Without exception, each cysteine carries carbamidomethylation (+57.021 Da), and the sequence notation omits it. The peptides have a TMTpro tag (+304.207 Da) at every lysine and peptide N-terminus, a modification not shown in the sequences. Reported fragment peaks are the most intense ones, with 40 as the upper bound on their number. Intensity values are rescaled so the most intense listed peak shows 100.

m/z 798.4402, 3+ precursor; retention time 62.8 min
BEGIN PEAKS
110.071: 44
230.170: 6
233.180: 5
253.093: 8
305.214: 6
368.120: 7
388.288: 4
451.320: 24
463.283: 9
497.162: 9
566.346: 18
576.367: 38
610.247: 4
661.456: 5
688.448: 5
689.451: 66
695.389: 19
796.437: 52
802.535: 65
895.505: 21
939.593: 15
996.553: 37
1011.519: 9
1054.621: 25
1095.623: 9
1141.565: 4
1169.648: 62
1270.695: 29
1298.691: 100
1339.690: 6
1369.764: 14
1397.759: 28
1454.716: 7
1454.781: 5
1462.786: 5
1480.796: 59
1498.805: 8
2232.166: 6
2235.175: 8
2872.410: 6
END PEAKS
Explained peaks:
- y1+, 451.320
- y2+, 566.346
- y3+, 695.389
- y4+, 796.437
- y5+, 895.505
- y6+, 996.553
- y7+, 1095.623
- y9+, 1339.690
- y10+, 1454.716
- b2+, 463.283
- b3+, 576.367
- b4+, 689.451
- b5+, 802.535
- b6+, 939.593
- b7+, 1054.621
- b8+, 1169.648
- b9+, 1298.691
- b10+, 1397.759
- b11+, 1498.805
- b11-H2O+, 1480.796
- a4+, 661.456
- a9+, 1270.695
- a10+, 1369.764
- HD internal, 253.093
- HDD internal, 368.120
- HDDE internal, 497.162
- immonium H, 110.071
- tag ion, 305.214
Peptide: SALILHDDEVTVTEDK
Assignment confidence: very strong
Could also be: none found
Modifications: only the fixed ones; Formula: C92[13C]14H175N21[15N]4O36; Theoretical neutral mass: 2392.2983 Da; Mass error: +0.2 ppm; Cleavages seen: 14 of 15; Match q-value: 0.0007

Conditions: Sample source (organism): Rattus norvegicus. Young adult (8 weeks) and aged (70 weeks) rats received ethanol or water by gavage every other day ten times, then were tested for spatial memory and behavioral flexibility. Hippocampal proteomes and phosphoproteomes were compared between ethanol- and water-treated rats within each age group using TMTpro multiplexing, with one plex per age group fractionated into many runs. Recorded for this sample: material: hippocampus; time: aged (70 weeks old at start); tmt mix: ethanol gavage and water gavage rats; fraction: 18. Proteolytic enzyme: trypsin. Recorded on Q Exactive HF.